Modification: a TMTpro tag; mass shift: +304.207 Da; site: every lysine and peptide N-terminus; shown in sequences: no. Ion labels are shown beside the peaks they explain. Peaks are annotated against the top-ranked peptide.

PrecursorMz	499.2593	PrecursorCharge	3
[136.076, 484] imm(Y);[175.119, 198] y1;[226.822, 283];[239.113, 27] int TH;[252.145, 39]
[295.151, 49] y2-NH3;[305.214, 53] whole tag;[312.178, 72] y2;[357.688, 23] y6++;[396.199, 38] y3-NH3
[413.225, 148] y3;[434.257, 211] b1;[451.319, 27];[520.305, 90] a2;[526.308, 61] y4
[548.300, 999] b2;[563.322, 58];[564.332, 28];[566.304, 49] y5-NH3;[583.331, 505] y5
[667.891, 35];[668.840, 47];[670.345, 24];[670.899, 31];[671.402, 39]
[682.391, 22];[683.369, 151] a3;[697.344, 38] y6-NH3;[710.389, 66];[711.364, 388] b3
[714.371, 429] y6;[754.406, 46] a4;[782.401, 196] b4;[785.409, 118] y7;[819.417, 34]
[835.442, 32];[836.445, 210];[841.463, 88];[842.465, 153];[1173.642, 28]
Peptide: ENYAMGLTHR [99%]
Molecular formula: C58[13C]7H103N17[15N]2O19S
Theoretical neutral mass: 1494.7574 Da
Mass error: -0.9 ppm
Intensity explained: 78%
Backbone bonds with an ion: 9 of 9
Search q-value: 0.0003
Protein match: Predicted Zn-dependent protease (Bd0699, Q6MPY9)
Location: 292-301
Taxon: Bdellovibrio bacteriovorus
Stretches of unproven order: none

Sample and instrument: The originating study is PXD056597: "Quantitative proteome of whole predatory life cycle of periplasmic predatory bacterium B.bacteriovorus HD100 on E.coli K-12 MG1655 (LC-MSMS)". Sampled organism(s): Bdellovibrio bacteriovorus HD100. Sample conditions: strain: HD100 and K-12 MG1655; material: cell pellet; genotype: wild type; medium: Ca/HEPES buffer. Protease for the digest: trypsin. Spectrometer: Orbitrap Fusion Lumos.